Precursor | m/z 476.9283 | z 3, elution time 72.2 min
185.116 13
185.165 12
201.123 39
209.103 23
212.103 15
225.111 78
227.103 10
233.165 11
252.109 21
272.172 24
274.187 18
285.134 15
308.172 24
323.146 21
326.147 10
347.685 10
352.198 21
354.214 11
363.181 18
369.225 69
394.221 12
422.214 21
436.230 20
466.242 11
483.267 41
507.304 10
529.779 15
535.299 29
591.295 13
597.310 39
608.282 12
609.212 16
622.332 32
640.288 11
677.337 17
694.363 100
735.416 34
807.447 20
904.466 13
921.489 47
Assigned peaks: [(272.172, "y2"), (369.225, "y3"), (185.116, "y3 2+"), (483.267, "y4"), (597.310, "y5"), (694.363, "y6"), (347.685, "y6 2+"), (807.447, "y7"), (921.489, "y8"), (529.779, "y9 2+"), (201.123, "b2"), (622.332, "b6"), (735.416, "b7"), (352.198, "y3-NH3"), (466.242, "y4-NH3"), (677.337, "y6-NH3"), (904.466, "y8-NH3"), (209.103, "int AH"), (212.103, "int PN"), (252.109, "int HN"), (308.172, "int VAH"), (323.146, "int AHN"), (326.147, "int PNN"), (422.214, "int VAHN"), (436.230, "int AHNL")]
Best candidate: SLVAHNLPNNPPR, 99%
Precursor mass error: -0.2 ppm
Taxon: Chlorobaculum tepidum
Observed mass: 1427.763 Da
Termini: one end was not made by the enzyme
Order taken from the database: S1-L2, V3-A4, P12-R13

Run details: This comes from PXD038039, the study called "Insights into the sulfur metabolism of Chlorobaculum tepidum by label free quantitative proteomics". This sample is of Chlorobaculum tepidum TLS origin. Sample details: material: whole cell lysate; time: 40 hours post incubation. Digestion: trypsin. The peptide ions were fragmented by HCD.